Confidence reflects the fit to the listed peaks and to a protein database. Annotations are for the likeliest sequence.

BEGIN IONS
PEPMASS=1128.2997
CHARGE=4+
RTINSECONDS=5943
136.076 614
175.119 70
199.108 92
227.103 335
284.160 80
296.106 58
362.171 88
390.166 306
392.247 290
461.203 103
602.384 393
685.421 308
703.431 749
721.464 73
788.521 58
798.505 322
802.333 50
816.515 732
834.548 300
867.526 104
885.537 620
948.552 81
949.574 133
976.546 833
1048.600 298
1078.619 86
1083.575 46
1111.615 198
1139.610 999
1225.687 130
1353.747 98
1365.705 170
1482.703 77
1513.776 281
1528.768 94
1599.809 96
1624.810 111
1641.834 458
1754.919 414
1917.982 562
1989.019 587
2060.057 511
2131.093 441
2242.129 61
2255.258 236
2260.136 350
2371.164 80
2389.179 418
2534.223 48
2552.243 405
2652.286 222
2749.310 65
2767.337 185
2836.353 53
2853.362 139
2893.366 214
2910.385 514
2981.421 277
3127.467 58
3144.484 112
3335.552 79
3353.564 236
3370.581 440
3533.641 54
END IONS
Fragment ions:
- y(1) +R, 175.119
- y(3) +NK[+304.2071], 721.464
- y(4) +L, 834.548
- y(5) +D, 949.574
- y(6) +E, 1078.619
- y(7) +F, 1225.687
- y(8) +Q, 1353.747
- y(9) +C[+57.0215], 1513.776
- y(10) +Q, 1641.834
- y(11) +I, 1754.919
- y(12) +Y, 1917.982
- y(13) +A, 1989.019
- y(14) +A, 2060.057
- y(15) +A, 2131.093
- y(16) +E, 2260.136
- y(17) +E, 2389.179
- y(18) +Y, 2552.243
- y(20) +NT, 2767.337
- b(1) +[+304.2071]-S, 392.247
- b(3) +PL, 602.384
- b(4) +T, 703.431
- b(5) +I, 816.515
- b(6) +C[+57.0215], 976.546
- b(7) +Y, 1139.610
- b(9) +PE, 1365.705
- b(10) +Y, 1528.768
- b(11) +A, 1599.809
- y(10)-NH3, 1624.810
- y(16)-H2O, 2242.129
- y(17)-H2O, 2371.164
- y(18)-H2O, 2534.223
- y(20)-H2O, 2749.310
- y(21)-H2O, 2836.353
- y(22)-H2O, 2893.366
- y(23)-H2O++, 1482.703
- y(24)-H2O, 3127.467
- y(26)-H2O, 3353.564
- b(4)-H2O, 685.421
- b(5)-H2O, 798.505
- a(5), 788.521
- a(6), 948.552
- a(7), 1111.615
- int. PE-CO, 199.108
- int. PE, 227.103
- int. YPE, 390.166
- int. PEYA, 461.203
- imm Y, 136.076
Candidate: [+304.2071]-SPLTIC[+57.0215]YPEYAGSNTYEEAAAYIQC[+57.0215]QFEDLNK[+304.2071]R [very high]
PTMs: a TMTpro tag on the N-terminus, carbamidomethylation on C6, carbamidomethylation on C25 and a TMTpro tag on K32 | Mass error: -1.3 ppm | Explained intensity: 80% | Backbone bonds with an ion: 27 of 32 | Taxon: Rattus norvegicus | Residues whose order the peaks leave open: P2-L3, P8-E9, G12-S13, N14-T15, N31-K32

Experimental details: Species: Rattus norvegicus. Conditions of this sample: material: hippocampus; time: aged (70 weeks old at start); tmt mix: ethanol gavage and water gavage rats; fraction: 3. Protease used: trypsin. Data acquired on Q Exactive HF.